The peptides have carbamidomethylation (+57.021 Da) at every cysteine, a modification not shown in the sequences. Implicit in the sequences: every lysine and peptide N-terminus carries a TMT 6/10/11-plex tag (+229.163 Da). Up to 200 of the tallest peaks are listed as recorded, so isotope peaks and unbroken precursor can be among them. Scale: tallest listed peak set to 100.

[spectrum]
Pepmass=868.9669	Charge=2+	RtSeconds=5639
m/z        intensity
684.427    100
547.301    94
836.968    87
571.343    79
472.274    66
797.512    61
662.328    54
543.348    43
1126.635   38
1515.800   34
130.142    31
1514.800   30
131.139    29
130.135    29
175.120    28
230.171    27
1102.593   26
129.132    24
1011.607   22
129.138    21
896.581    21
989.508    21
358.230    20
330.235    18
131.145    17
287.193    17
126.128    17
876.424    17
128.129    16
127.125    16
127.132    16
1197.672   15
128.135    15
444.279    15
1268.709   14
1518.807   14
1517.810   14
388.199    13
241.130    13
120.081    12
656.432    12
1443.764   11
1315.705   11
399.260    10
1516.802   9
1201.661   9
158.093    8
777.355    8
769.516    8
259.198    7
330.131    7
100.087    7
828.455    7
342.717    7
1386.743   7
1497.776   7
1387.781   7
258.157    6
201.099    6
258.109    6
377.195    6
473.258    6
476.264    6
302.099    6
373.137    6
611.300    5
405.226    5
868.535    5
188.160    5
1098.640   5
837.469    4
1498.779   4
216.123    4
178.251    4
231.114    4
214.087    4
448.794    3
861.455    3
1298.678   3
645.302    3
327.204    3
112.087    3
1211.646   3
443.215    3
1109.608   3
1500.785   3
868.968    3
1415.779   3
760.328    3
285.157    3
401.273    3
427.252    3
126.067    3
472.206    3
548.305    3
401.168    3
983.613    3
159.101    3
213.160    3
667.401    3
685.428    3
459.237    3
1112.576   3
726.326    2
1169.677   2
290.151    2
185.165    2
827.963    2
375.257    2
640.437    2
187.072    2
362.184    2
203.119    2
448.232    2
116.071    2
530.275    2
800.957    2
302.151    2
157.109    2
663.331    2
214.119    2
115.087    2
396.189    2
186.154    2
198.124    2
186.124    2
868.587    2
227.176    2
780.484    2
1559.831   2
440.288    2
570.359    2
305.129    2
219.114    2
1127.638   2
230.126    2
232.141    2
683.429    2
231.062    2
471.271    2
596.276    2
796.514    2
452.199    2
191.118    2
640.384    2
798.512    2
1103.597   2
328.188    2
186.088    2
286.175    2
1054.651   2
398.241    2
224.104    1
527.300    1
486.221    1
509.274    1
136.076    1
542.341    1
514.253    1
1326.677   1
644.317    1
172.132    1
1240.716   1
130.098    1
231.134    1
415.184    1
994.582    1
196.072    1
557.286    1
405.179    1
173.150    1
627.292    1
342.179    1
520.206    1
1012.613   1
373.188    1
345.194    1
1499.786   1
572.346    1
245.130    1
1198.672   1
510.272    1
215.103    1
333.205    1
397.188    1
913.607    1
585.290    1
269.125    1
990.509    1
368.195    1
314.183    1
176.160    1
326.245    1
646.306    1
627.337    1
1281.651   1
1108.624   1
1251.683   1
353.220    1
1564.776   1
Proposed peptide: GANVLIVDDAAFM(ox)R
Match probability: 0.99
Modifications: oxidation on M13 | Elemental formula: C73[13C]4H126N19[15N]O23S | Calculated mass: 1735.9130 Da | Mass error: +3.6 ppm | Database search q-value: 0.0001 | From protein: Stage 0 sporulation protein A homolog (Dhaf_4140, B8FTQ6) | Position in protein: 2-15 | Measured neutral mass: 1735.919 Da | Stretches of unproven order: none
Fragment matches: 112.087 -> imm. R-NH3 | 120.081 -> imm. F | 126.128 -> tag reporter | 127.125 -> tag reporter | 127.132 -> tag reporter | 128.129 -> tag reporter | 128.135 -> tag reporter | 129.132 -> tag reporter | 129.138 -> tag reporter | 130.135 -> tag reporter | 130.142 -> tag reporter | 131.139 -> tag reporter | 131.145 -> tag reporter | 157.109 -> y1-H2O+ | 158.093 -> y1-NH3+ | 175.120 -> y1+ | 185.165 -> internal VL-CO | 186.088 -> internal AN | 186.124 -> internal NV-CO | 187.072 -> internal DA | 191.118 -> internal AF-CO | 213.160 -> internal VL | 214.119 -> internal NV | 215.103 -> internal VD | 219.114 -> internal AF | 227.176 -> internal LI | 230.171 -> tag ion | 231.062 -> internal DD | 258.109 -> internal DAA | 258.157 -> y2-CH4SO+ | 259.198 -> a1+ | 285.157 -> internal ANV | 287.193 -> b1+ | 290.151 -> internal AAF | 302.099 -> internal DDA | 305.129 -> y2-NH3+ | 326.245 -> internal VLI | 327.204 -> internal NVL | 328.188 -> internal IVD | 330.131 -> internal VDD | 330.235 -> a2+ | 358.230 -> b2+ | 373.137 -> internal DDAA | 398.241 -> internal ANVL | 401.168 -> internal VDDA | 405.179 -> internal DAAF | 405.226 -> y3-CH4SO+ | 440.288 -> internal NVLI | 443.215 -> internal IVDD | 444.279 -> a3+ | 452.199 -> y3-NH3+ | 472.274 -> b3+ | 476.264 -> y4-CH4SO+ | 543.348 -> a4+ | 547.301 -> y5-CH4SO+ | 548.305 -> y5-CH4SO+ iso1 | 571.343 -> b4+ | 572.346 -> b4+ iso1 | 611.300 -> y5+ | 656.432 -> a5+ | 662.328 -> y6-CH4SO+ | 663.331 -> y6-CH4SO+ iso1 | 667.401 -> b5-NH3+ | 684.427 -> b5+ | 685.428 -> b5+ iso1 | 726.326 -> y6+ | 769.516 -> a6+ | 777.355 -> y7-CH4SO+ | 780.484 -> b6-NH3+ | 797.512 -> b6+ | 798.512 -> b6+ iso1 | 836.968 -> precursor-CH4SO++ | 837.469 -> precursor-CH4SO++ iso1 | 868.587 -> a7+ | 868.968 -> precursor++ | 876.424 -> y8-CH4SO+ | 896.581 -> b7+ | 983.613 -> a8+ | 989.508 -> y9-CH4SO+ | 990.509 -> y9-CH4SO+ iso1 | 994.582 -> b8-NH3+ | 1011.607 -> b8+ | 1012.613 -> b8+ iso1 | 1098.640 -> a9+ | 1102.593 -> y10-CH4SO+ | 1103.597 -> y10-CH4SO+ iso1 | 1108.624 -> b9-H2O+ | 1109.608 -> b9-NH3+ | 1126.635 -> b9+ | 1127.638 -> b9+ iso1 | 1169.677 -> a10+ | 1197.672 -> b10+ | 1198.672 -> b10+ iso1 | 1201.661 -> y11-CH4SO+ | 1240.716 -> a11+ | 1251.683 -> b11-NH3+ | 1268.709 -> b11+ | 1315.705 -> y12-CH4SO+ | 1386.743 -> y13-CH4SO+ | 1387.781 -> a12+ | 1415.779 -> b12+

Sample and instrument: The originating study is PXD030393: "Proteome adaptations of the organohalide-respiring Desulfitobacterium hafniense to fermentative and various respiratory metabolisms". Species: Desulfitobacterium hafniense DCB-2. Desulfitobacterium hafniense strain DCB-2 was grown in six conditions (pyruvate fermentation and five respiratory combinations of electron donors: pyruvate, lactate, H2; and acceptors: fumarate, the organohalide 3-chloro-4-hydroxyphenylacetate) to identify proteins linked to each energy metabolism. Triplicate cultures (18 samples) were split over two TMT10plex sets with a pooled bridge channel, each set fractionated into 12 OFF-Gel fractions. Sample conditions: strain: DCB-2; material: cells; extract: OFF-Gel peptide fraction; fraction: 01. Protease used: trypsin. The instrument in this experiment was Orbitrap Fusion Lumos; ions were fragmented by HCD.